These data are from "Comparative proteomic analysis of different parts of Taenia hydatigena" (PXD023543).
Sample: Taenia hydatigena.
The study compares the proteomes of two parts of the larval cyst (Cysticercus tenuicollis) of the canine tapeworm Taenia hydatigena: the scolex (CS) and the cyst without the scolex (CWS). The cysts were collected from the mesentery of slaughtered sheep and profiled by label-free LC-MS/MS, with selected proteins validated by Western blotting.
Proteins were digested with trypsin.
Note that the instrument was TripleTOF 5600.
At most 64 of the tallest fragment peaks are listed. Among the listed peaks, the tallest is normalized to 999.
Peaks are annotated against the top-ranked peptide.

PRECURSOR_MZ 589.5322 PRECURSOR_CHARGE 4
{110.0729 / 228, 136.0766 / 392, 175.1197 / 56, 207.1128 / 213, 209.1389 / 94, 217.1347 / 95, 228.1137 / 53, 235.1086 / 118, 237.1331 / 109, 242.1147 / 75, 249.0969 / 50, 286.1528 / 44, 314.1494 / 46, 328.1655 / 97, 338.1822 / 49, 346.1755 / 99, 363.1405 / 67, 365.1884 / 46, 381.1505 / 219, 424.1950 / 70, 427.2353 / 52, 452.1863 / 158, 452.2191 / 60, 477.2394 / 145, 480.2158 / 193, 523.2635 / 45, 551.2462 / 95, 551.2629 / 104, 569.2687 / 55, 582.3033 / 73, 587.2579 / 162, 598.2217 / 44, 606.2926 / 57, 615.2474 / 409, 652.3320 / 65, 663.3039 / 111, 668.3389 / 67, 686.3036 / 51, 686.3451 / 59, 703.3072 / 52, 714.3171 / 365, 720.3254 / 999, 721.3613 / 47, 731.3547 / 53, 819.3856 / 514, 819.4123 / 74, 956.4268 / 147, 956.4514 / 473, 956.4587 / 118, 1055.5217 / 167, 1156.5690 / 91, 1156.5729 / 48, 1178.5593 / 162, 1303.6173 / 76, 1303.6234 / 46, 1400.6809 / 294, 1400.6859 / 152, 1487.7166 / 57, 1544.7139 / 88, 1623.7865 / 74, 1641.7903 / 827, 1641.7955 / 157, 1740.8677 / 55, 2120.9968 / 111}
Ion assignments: y1 +R 175.12, y4 +SSQ 477.24, y5 +E 606.29, y6 +G 663.30, y7 +G 720.33, y8 +V 819.39, y9 +H 956.45, y10 +V 1055.52, y11 +T 1156.57, y12 +F 1303.62, y12²⁺ 652.33, y13 +P 1400.69, y14 +S 1487.72, y16 +PG 1641.80, y17 +V 1740.87, y20 +DQH 2121.00, y21³⁺ +A 731.35, b2 +YA 235.11, b5 +DQH 615.25, b6 +V 714.32, y2-NH3 286.15, y7-NH3 703.31, y16-H2O 1623.79, b5-NH3 598.22, a2 207.11, a5 587.26, int. HV-CO 209.14, int. HV 237.13, int. PGS 242.11, int. PFT-H2O 328.17, int. TVH 338.18, int. PFT 346.18, int. DQH 381.15, int. ADQH 452.19, int. DQHV 480.22, int. PFTVH 582.30, imm(H) 110.07, imm(Y) 136.08
Candidate: YADQHVPGSPFTVHVGGESSQR
Match probability: 99%
Competing matches: none
Elemental formula: C102H151N31O34
Monoisotopic mass: 2354.1040 Da
Precursor mass error: -1.8 ppm
Share of listed intensity explained: 69%
Bonds covered: 16 of 21
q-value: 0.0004
Precursor neutral mass: 2354.100 Da
Order taken from the database: D3-H5, P7-G8, S19-Q21